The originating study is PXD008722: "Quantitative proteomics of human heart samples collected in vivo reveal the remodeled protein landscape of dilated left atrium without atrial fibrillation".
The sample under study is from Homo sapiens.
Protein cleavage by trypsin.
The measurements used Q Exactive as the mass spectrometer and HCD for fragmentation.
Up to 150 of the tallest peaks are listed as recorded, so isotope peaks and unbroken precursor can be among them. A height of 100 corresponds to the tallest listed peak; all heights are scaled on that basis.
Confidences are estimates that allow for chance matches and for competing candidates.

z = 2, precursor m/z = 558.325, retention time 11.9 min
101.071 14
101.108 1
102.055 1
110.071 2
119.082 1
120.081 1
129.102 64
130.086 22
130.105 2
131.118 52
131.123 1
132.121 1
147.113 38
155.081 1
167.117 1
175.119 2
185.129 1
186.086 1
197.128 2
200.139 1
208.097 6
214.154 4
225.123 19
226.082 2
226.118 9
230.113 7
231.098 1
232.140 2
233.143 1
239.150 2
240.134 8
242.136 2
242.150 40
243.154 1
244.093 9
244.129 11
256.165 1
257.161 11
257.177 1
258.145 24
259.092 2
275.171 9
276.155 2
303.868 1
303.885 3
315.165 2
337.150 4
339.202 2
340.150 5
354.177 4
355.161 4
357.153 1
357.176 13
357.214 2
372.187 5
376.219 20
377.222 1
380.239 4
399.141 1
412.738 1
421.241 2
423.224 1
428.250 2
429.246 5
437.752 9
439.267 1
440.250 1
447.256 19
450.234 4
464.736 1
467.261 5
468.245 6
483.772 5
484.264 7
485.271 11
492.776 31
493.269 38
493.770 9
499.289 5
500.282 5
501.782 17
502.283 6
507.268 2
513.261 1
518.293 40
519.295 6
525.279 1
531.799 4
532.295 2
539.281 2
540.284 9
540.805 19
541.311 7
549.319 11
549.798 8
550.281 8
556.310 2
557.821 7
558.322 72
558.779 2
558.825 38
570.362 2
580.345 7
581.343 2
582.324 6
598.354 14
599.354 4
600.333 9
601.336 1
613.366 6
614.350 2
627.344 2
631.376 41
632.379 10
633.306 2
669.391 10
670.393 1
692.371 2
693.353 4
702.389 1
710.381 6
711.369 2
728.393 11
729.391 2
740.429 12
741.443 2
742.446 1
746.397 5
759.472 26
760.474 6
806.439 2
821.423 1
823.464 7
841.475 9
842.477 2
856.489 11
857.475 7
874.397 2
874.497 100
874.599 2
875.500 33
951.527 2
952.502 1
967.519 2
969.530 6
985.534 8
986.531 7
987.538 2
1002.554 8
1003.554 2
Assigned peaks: imm Q at 101.07, imm K at 101.11, y1-H2O at 129.10, y1-NH3 at 130.09, y1-H2O 13C at 130.11, y1 at 147.11, int(LA) at 185.13, a2 at 214.15, b2-NH3 at 225.12, int(TQ) at 230.11, b2 at 242.15, b2 13C at 243.15, int(QD) at 244.09, int(DK) at 244.13, int(LAA) at 256.17, y2-H2O at 257.16, y2-NH3 at 258.15, y2 at 275.17, b3-NH3 at 340.15, b3 at 357.18, int(DKL) at 357.21, int(QDK) at 372.19, y3 at 376.22, y3 13C at 377.22, y7²⁺ at 380.24, b8²⁺ at 421.24, int(DKLA) at 428.25, y4-H2O at 429.25, y8²⁺ at 437.75, y4 at 447.26, b4-H2O at 467.26, b4-NH3 at 468.25, b4 at 485.27, y9-H2O²⁺ at 492.78, y9-NH3²⁺ at 493.27, y9-NH3²⁺ 13C at 493.77, y5-H2O at 500.28, y9²⁺ at 501.78, y9²⁺ 13C at 502.28, y5 at 518.29, y5 13C at 519.30, prec-H2O²⁺ at 549.32, prec²⁺ at 558.32, prec²⁺ 13C at 558.83, a5 at 570.36, b5-H2O at 580.35, b5 at 598.35, b5 13C at 599.35, y6-H2O at 613.37, y6-NH3 at 614.35, y6 at 631.38, y6 13C at 632.38, b6 at 669.39, b6 13C at 670.39, b7 at 740.43, y7 at 759.47, y7 13C at 760.47, b8-H2O at 823.46, b8 at 841.48, b8 13C at 842.48, y8-H2O at 856.49, y8-NH3 at 857.48, y8 at 874.50, y8 13C at 875.50, b9-H2O at 951.53, b9-NH3 at 952.50, b9 at 969.53, y9-NH3 at 985.53, y9-NH3 13C at 986.53, y9-NH3 13C2 at 987.54, y9 at 1002.55, y9 13C at 1003.55
Best hit: LQDKLAATQK
Estimated confidence: 99%
Alternatives: none
Modifications: none
Chemical formula: C48H86N14O16
Calculated mass: 1114.6346 Da
Share of listed intensity explained: 77%
Bond coverage: 9 of 9
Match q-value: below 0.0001